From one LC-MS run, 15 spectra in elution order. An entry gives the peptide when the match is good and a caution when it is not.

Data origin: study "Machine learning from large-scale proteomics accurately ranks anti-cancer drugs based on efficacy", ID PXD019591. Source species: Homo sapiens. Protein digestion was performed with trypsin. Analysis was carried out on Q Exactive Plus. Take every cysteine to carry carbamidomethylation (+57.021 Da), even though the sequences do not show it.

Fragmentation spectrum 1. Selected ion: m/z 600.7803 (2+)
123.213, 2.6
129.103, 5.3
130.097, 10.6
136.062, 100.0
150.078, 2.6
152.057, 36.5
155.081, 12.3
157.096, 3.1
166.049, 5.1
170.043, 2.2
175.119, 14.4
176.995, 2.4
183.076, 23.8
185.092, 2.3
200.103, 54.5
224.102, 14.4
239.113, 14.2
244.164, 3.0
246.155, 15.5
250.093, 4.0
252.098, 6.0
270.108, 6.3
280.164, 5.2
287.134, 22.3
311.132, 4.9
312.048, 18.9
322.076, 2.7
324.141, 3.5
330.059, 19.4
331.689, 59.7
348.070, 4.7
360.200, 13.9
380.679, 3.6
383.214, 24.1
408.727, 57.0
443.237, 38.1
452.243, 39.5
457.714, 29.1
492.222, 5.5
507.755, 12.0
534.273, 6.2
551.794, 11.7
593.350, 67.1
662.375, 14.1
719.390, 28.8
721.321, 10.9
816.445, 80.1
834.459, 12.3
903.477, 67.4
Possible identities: {"AQSPGS[Phospho]PLHAR": "firm, 99%"}
Elemental formula: C47H78N17O18P | Cleavages seen: 7 of 10
Fragment assignments:
m/z 175.12: y(1)
m/z 246.16: y(2)
m/z 383.21: y(3)
m/z 593.35: y(5)
m/z 380.68: y(6)++
m/z 457.71: y(8)++
m/z 200.10: b(2)
m/z 287.13: b(3)
m/z 662.38: y(6)-H3PO4
m/z 331.69: y(6)-H3PO4++
m/z 719.39: y(7)-H3PO4
m/z 360.20: y(7)-H3PO4++
m/z 816.45: y(8)-H3PO4
m/z 408.73: y(8)-H3PO4++
m/z 903.48: y(9)-H3PO4
m/z 452.24: y(9)-H3PO4++
m/z 492.22: y(9)-H2O++
m/z 183.08: b(2)-NH3
m/z 270.11: b(3)-NH3
m/z 551.79: p-H3PO4++
m/z 155.08: internal PG
m/z 157.10: internal SP-CO
m/z 185.09: internal SP
m/z 322.08: internal PGS[Phospho]

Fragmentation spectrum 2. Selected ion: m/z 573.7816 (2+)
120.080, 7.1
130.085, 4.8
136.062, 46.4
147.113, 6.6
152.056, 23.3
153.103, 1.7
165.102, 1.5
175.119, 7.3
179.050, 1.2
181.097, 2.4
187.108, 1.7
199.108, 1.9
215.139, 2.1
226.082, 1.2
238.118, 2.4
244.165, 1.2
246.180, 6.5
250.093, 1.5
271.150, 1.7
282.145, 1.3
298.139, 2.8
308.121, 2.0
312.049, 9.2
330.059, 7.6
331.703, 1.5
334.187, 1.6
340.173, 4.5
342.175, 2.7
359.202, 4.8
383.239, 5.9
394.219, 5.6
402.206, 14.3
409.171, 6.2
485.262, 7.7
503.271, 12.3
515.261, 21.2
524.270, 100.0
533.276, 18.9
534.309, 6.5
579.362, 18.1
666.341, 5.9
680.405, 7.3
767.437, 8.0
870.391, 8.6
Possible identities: {"T[Phospho]PTSTPVHVK": "good, 85%", "TPT[Phospho]STPVHVK": "speculative, 15%"}
Too few site-determining ions to place the modification firmly.
Elemental formula: C47H80N13O18P | Cleavages seen: 6 of 9
Fragment assignments (best match):
m/z 147.11: y(1)
m/z 246.18: y(2)
m/z 383.24: y(3)
m/z 579.36: y(5)
m/z 680.41: y(6)
m/z 767.44: y(7)
m/z 130.09: y(1)-NH3
m/z 331.70: y(6)-H2O++
m/z 181.10: b(2)-H3PO4
m/z 282.15: b(3)-H3PO4
m/z 666.34: b(7)-H3PO4
m/z 402.21: b(8)-H3PO4++
m/z 334.19: internal PVH

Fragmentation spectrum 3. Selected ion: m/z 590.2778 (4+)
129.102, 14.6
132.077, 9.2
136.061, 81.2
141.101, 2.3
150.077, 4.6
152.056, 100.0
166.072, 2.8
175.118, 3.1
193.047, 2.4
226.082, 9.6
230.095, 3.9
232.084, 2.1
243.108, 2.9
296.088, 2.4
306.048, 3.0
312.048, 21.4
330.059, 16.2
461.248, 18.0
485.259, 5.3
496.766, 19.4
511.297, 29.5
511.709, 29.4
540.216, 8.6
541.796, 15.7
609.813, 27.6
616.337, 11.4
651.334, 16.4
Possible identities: {"NQEASLGMKT[Phospho]PEAPAHSEKPR": "fair, 80%", "NQEAS[Phospho]LGMKTPEAPAHSEKPR": "speculative, 10%"}
Too few site-determining ions to place the modification firmly.
Fragment assignments (best match):
m/z 175.12: y(1)
m/z 616.34: y(5)
m/z 461.25: y(8)++
m/z 496.77: y(9)++
m/z 609.81: y(11)++
m/z 243.11: b(2)
m/z 511.30: y(4)-H2O
m/z 651.33: y(12)-H3PO4++
m/z 226.08: b(2)-NH3

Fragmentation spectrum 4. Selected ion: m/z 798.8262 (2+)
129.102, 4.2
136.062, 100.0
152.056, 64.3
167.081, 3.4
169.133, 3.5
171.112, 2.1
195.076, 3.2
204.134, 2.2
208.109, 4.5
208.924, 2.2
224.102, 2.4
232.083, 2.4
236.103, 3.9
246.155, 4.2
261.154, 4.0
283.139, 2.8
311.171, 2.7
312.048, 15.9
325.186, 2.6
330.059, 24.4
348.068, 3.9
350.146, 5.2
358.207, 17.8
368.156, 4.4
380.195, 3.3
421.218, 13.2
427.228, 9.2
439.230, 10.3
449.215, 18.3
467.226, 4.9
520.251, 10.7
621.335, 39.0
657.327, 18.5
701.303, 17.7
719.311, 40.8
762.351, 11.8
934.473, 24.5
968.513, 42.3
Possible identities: {"SS[Phospho]PNVANQPPS[Phospho]PGGK": "fair, 70%", "S[Phospho]SPNVANQPPS[Phospho]PGGK": "speculative, 25%"}
Too few site-determining ions to place the modification firmly.
Fragment assignments (best match):
m/z 204.13: y(2)
m/z 261.15: y(3)
m/z 358.21: y(4)
m/z 719.31: y(7)
m/z 129.10: y(1)-H2O
m/z 427.23: y(5)-H3PO4
m/z 621.34: y(7)-H3PO4
m/z 701.30: y(7)-H2O
m/z 311.17: y(7)-H3PO4++
m/z 934.47: y(10)-H3PO4
m/z 368.16: b(4)-H3PO4
m/z 467.23: b(5)-H3PO4

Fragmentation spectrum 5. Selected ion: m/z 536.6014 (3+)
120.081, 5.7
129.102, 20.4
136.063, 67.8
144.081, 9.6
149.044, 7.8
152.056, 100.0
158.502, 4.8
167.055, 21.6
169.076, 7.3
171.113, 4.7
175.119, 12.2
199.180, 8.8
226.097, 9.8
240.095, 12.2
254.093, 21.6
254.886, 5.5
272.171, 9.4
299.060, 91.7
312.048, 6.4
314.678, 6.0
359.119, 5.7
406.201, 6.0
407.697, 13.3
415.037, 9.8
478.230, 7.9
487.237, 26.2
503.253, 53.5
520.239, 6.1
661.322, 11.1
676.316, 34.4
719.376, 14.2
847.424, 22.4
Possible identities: {"RS[Phospho]PVGVLGTSAPGSSR": "good, 90%"}
Elemental formula: C63H111N22O25P | Cleavages seen: 5 of 15 | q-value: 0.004
Fragment assignments:
m/z 175.12: y(1)
m/z 406.20: y(4)
m/z 503.25: y(5)
m/z 661.32: y(7)
m/z 676.32: b(6)

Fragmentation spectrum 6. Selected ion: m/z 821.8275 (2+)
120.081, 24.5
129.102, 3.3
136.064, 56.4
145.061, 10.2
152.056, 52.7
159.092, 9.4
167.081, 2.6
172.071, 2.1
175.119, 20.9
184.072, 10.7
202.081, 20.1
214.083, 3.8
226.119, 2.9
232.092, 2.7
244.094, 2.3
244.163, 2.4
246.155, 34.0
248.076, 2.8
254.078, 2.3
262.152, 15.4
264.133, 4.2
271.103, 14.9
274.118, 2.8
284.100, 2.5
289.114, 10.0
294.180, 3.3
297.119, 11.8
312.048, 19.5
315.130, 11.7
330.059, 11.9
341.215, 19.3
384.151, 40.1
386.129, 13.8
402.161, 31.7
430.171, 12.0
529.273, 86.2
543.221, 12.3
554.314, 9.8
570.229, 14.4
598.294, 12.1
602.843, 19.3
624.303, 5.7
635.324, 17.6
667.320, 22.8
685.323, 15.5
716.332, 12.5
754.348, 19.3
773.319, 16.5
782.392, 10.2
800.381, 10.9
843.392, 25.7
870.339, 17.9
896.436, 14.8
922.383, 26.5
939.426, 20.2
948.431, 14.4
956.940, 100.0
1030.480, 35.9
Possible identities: {"[Acetyl]-ASNSWNASSS[Phospho]PGEAR": "good, 95%"}
Elemental formula: C63H96N21O29P | Cleavages seen: 6 of 14
Fragment assignments:
m/z 175.12: y(1)
m/z 246.16: y(2)
m/z 529.27: y(5)
m/z 870.34: y(8)
m/z 315.13: b(3)
m/z 402.16: b(4)
m/z 773.32: b(7)
m/z 598.29: y(6)-H3PO4
m/z 685.32: y(7)-H3PO4
m/z 843.39: y(9)-H3PO4
m/z 297.12: b(3)-H2O
m/z 384.15: b(4)-H2O
m/z 570.23: b(5)-H2O
m/z 271.10: internal SNS-H2O
m/z 289.11: internal SNS
m/z 159.09: Imm-W

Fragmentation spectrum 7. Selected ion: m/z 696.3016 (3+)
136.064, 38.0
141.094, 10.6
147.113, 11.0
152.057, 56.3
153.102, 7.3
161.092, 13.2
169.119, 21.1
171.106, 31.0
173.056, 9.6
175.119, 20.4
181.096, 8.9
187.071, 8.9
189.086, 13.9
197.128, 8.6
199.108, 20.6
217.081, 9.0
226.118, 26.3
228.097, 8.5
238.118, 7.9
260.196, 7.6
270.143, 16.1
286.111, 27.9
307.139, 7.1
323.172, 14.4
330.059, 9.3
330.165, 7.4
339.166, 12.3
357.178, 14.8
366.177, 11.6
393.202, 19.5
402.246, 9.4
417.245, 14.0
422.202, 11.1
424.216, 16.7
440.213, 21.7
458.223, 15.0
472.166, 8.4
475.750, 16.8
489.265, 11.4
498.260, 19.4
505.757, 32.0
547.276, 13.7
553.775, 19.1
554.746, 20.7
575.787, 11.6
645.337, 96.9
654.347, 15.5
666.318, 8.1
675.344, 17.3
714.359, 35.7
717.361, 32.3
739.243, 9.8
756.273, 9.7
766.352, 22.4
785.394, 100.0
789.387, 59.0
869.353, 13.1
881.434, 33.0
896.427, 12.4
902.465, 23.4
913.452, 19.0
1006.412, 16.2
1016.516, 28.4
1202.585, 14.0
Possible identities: {"TPASTPVS[Phospho]GTPQAS[Phospho]PMIER": "tentative, 50%", "TPASTPVSGT[Phospho]PQAS[Phospho]PMIER": "tentative, 45%"}
Too few site-determining ions to place the modification firmly.
Fragment assignments (best match):
m/z 175.12: y(1)
m/z 417.25: y(3)
m/z 645.34: y(5)
m/z 323.17: y(5)++
m/z 554.75: y(9)++
m/z 199.11: b(2)
m/z 270.14: b(3)
m/z 357.18: b(4)
m/z 458.22: b(5)
m/z 654.35: b(7)
m/z 714.36: y(6)-H3PO4
m/z 785.39: y(7)-H3PO4
m/z 393.20: y(7)-H3PO4++
m/z 913.45: y(8)-H3PO4
m/z 505.76: y(9)-H3PO4++
m/z 766.35: y(14)-H3PO4++
m/z 181.10: b(2)-H2O
m/z 339.17: b(4)-H2O
m/z 440.21: b(5)-H2O
m/z 881.43: b(10)-H3PO4
m/z 161.09: internal ST-CO
m/z 189.09: internal ST
m/z 197.13: internal PV
m/z 226.12: internal PQ

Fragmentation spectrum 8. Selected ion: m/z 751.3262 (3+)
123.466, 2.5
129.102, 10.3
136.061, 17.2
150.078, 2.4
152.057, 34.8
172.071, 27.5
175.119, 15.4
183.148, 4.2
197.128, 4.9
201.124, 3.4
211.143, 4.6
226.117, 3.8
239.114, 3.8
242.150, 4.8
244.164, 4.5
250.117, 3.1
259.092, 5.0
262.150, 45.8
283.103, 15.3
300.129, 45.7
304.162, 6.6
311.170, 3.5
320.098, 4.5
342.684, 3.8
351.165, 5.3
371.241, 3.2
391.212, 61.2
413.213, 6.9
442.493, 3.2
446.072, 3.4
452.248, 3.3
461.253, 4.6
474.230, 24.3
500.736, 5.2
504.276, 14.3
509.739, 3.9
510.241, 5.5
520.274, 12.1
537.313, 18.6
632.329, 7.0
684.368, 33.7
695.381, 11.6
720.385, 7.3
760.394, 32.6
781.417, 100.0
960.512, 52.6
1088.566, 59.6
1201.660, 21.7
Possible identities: {"S[Phospho]PTPPSSAGLGSNS[Phospho]APPIPDSR": "speculative, 25%", "S[Phospho]PT[Phospho]PPSSAGLGSNSAPPIPDSR": "speculative, 25%", "S[Phospho]PTPPSSAGLGS[Phospho]NSAPPIPDSR": "speculative, 15%", "SPT[Phospho]PPSSAGLGSNS[Phospho]APPIPDSR": "speculative, 10%"}
Too few site-determining ions to place the modification firmly.
Fragment assignments (best match):
m/z 175.12: y(1)
m/z 262.15: y(2)
m/z 474.23: y(4)
m/z 684.37: y(6)
m/z 342.68: y(6)++
m/z 781.42: y(7)
m/z 391.21: y(7)++
m/z 242.15: internal AGL
m/z 520.27: internal PPIPD

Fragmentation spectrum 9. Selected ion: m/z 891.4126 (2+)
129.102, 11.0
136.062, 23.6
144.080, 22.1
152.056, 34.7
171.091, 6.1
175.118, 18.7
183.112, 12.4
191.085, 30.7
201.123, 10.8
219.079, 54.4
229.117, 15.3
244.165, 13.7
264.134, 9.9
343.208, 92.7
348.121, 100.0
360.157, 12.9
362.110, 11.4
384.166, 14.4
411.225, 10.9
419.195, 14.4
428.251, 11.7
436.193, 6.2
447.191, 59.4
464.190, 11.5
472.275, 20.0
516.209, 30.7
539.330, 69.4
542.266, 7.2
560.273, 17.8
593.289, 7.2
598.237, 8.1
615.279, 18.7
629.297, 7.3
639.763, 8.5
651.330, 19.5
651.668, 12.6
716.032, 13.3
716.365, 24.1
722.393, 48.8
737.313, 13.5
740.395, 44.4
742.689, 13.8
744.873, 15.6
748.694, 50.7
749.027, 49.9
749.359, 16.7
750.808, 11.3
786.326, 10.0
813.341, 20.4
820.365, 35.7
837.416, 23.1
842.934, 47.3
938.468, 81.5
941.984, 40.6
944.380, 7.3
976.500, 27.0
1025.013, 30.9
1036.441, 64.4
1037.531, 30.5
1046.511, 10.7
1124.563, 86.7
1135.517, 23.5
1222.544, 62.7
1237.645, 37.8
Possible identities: {"SMEVLSVTDGGS[Phospho]PVPAR": "firm, 99%"}
Elemental formula: C71H121N20O29PS | Cleavages seen: 10 of 16
Fragment assignments:
m/z 175.12: y(1)
m/z 343.21: y(3)
m/z 539.33: y(5)
m/z 820.37: y(8)
m/z 1036.44: y(10)
m/z 1135.52: y(11)
m/z 1222.54: y(12)
m/z 219.08: b(2)
m/z 348.12: b(3)
m/z 447.19: b(4)
m/z 560.27: b(5)
m/z 722.39: y(8)-H3PO4
m/z 837.42: y(9)-H3PO4
m/z 938.47: y(10)-H3PO4
m/z 1037.53: y(11)-H3PO4
m/z 1124.56: y(12)-H3PO4
m/z 1237.65: y(13)-H3PO4
m/z 542.27: b(5)-H2O
m/z 629.30: b(6)-H2O
m/z 191.09: a(2)
m/z 419.20: a(4)
m/z 183.11: internal LS-H2O
m/z 201.12: internal LS
m/z 229.12: internal EV
m/z 360.16: internal MEV

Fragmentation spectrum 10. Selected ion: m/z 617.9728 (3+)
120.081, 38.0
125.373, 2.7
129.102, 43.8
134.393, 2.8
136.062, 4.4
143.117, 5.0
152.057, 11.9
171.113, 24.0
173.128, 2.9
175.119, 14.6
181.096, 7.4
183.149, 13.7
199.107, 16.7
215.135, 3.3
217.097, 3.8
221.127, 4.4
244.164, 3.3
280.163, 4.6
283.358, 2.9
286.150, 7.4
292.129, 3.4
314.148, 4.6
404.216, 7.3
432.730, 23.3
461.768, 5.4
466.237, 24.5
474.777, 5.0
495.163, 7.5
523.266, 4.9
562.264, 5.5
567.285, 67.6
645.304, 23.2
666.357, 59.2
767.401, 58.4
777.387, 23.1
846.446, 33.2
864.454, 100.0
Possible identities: {"KVPSFT[Phospho]FTPTVTYQR": "tentative, 40%", "KVPSFTFT[Phospho]PTVTYQR": "speculative, 35%", "KVPS[Phospho]FTFTPTVTYQR": "speculative, 25%"}
Too few site-determining ions to place the modification firmly.
Fragment assignments (best match):
m/z 175.12: y(1)
m/z 466.24: y(3)
m/z 567.29: y(4)
m/z 666.36: y(5)
m/z 767.40: y(6)
m/z 864.45: y(7)
m/z 432.73: y(7)++
m/z 280.16: b(5)++
m/z 286.15: y(2)-NH3
m/z 846.45: y(7)-H2O
m/z 171.11: internal TP-CO
m/z 181.10: internal TP-H2O
m/z 199.11: internal TP
m/z 292.13: internal YQ
m/z 120.08: Imm-F

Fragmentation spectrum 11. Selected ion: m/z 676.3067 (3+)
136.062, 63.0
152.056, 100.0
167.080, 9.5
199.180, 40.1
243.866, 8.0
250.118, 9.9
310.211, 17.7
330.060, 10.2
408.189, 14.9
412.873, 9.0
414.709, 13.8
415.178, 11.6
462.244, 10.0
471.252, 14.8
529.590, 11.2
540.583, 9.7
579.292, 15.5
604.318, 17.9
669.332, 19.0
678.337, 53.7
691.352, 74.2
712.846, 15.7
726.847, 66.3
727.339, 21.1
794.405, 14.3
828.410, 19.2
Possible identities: {"LLT[Phospho]PS[Phospho]PTTDLHSGLQMR": "good, 90%", "LLT[Phospho]PSPT[Phospho]TDLHSGLQMR": "speculative, 5%"}
Too few site-determining ions to place the modification firmly.
Elemental formula: C80H137N23O32P2S | Cleavages seen: 7 of 16 | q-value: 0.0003
Fragment assignments (best match):
m/z 604.32: y(5)
m/z 691.35: y(6)
m/z 828.41: y(7)
m/z 414.71: y(7)++
m/z 471.25: y(8)++
m/z 579.29: y(10)++
m/z 678.34: y(12)++
m/z 408.19: b(3)
m/z 462.24: y(8)-H2O++
m/z 669.33: y(12)-H2O++
m/z 712.85: y(13)-H3PO4++
m/z 310.21: b(3)-H3PO4
m/z 199.18: a(2)
m/z 415.18: internal PTTD

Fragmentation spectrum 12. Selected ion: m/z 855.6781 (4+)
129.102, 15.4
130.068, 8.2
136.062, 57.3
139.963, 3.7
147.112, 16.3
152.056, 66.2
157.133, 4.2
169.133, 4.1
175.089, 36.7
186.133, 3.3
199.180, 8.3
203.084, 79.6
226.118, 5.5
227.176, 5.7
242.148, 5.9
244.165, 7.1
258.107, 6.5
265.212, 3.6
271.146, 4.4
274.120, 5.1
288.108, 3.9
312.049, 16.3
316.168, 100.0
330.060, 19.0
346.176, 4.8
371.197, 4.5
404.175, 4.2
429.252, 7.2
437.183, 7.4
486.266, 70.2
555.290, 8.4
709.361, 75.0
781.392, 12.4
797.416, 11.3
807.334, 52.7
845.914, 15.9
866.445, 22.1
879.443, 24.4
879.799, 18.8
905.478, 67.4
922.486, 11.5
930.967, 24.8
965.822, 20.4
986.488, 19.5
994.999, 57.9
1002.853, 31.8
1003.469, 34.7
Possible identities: {"MALLQEFASRPLGAAPQAEHQGLPVPGS[Phospho]PGGQK": "good, 90%"}
Elemental formula: C147H236N43O47PS | Cleavages seen: 6 of 32 | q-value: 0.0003
Fragment assignments:
m/z 147.11: y(1)
m/z 486.27: y(5)
m/z 807.33: y(8)
m/z 404.18: y(8)++
m/z 203.08: b(2)
m/z 316.17: b(3)
m/z 429.25: b(4)
m/z 129.10: y(1)-H2O
m/z 555.29: y(6)-H3PO4
m/z 709.36: y(8)-H3PO4
m/z 905.48: y(10)-H3PO4
m/z 175.09: a(2)
m/z 199.18: internal LL-CO
m/z 226.12: internal PQ
m/z 227.18: internal LL
m/z 242.15: internal LQ
m/z 258.11: internal QE

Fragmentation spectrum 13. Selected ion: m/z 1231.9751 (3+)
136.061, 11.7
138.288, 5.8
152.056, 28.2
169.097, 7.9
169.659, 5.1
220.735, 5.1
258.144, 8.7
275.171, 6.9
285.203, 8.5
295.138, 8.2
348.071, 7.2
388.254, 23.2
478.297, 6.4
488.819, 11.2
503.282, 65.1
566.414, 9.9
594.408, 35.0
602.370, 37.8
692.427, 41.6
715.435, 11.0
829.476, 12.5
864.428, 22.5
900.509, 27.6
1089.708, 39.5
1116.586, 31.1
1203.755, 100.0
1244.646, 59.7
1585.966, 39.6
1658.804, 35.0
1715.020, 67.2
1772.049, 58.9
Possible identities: {"RKPVLPALTINPTIAEGPS[Phospho]PTSEGASEANLVDLQK": "good, 95%"}
Elemental formula: C158H266N43O56P | Cleavages seen: 17 of 34 | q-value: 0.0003
Fragment assignments:
m/z 275.17: y(2)
m/z 388.25: y(3)
m/z 503.28: y(4)
m/z 715.44: y(6)
m/z 829.48: y(7)
m/z 900.51: y(8)
m/z 1116.59: y(10)
m/z 1244.65: y(12)
m/z 1658.80: y(16)
m/z 285.20: b(2)
m/z 594.41: b(5)
m/z 488.82: b(9)++
m/z 1089.71: b(10)
m/z 1203.76: b(11)
m/z 1585.97: b(15)
m/z 1715.02: b(16)
m/z 1772.05: b(17)
m/z 258.14: y(2)-NH3
m/z 864.43: y(17)-H3PO4++
m/z 692.43: b(13)-H2O++
m/z 566.41: a(5)
m/z 169.10: internal PA

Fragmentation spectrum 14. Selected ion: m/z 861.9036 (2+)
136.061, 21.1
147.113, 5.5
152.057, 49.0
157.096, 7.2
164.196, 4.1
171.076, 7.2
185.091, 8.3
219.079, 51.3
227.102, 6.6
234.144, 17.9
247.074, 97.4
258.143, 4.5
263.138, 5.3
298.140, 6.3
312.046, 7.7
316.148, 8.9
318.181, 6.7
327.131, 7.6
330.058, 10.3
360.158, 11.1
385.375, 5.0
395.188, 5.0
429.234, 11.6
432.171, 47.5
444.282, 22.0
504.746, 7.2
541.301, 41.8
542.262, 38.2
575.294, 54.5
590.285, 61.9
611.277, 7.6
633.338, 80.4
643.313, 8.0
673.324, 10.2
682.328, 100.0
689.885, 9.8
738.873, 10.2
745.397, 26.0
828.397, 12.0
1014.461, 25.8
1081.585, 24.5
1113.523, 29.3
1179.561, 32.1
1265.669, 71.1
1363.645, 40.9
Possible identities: {"DMLPSPEQTLS[Phospho]PLSK": "firm, 98%"}
Elemental formula: C71H120N17O28PS | Cleavages seen: 7 of 14 | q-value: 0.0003
Fragment assignments:
m/z 147.11: y(1)
m/z 234.14: y(2)
m/z 444.28: y(4)
m/z 611.28: y(5)
m/z 1179.56: y(10)
m/z 590.29: y(10)++
m/z 1363.65: y(12)
m/z 682.33: y(12)++
m/z 738.87: y(13)++
m/z 247.07: b(2)
m/z 360.16: b(3)
m/z 1081.59: y(10)-H3PO4
m/z 541.30: y(10)-H3PO4++
m/z 1265.67: y(12)-H3PO4
m/z 633.34: y(12)-H3PO4++
m/z 673.32: y(12)-H2O++
m/z 689.89: y(13)-H3PO4++
m/z 219.08: a(2)
m/z 157.10: internal PS-CO
m/z 185.09: internal PS
m/z 227.10: internal PE

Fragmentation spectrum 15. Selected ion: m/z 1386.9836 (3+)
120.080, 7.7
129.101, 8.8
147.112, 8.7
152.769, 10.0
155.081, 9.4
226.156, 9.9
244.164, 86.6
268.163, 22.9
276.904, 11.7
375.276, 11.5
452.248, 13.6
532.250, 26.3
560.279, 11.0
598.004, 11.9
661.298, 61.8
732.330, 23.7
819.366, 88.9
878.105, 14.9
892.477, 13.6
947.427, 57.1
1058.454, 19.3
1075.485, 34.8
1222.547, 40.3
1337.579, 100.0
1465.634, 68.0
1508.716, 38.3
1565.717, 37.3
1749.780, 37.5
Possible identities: {"GPLPSPTAGLEESSGQGPSS[Phospho]PVALLGQVQDFQQSAECQPK": "fair, 70%", "GPLPSPTAGLEESSGQGPS[Phospho]SPVALLGQVQDFQQSAECQPK": "speculative, 15%"}
Too few site-determining ions to place the modification firmly.
Fragment assignments (best match):
m/z 147.11: y(1)
m/z 244.16: y(2)
m/z 532.25: y(4)
m/z 661.30: y(5)
m/z 732.33: y(6)
m/z 819.37: y(7)
m/z 947.43: y(8)
m/z 1075.49: y(9)
m/z 1222.55: y(10)
m/z 1337.58: y(11)
m/z 1465.63: y(12)
m/z 1749.78: y(15)
m/z 155.08: b(2)
m/z 268.16: b(3)
m/z 452.25: b(5)
m/z 1508.72: b(16)
m/z 1565.72: b(17)
m/z 129.10: y(1)-H2O
m/z 226.16: y(2)-H2O
m/z 1058.45: y(9)-NH3
m/z 120.08: Imm-F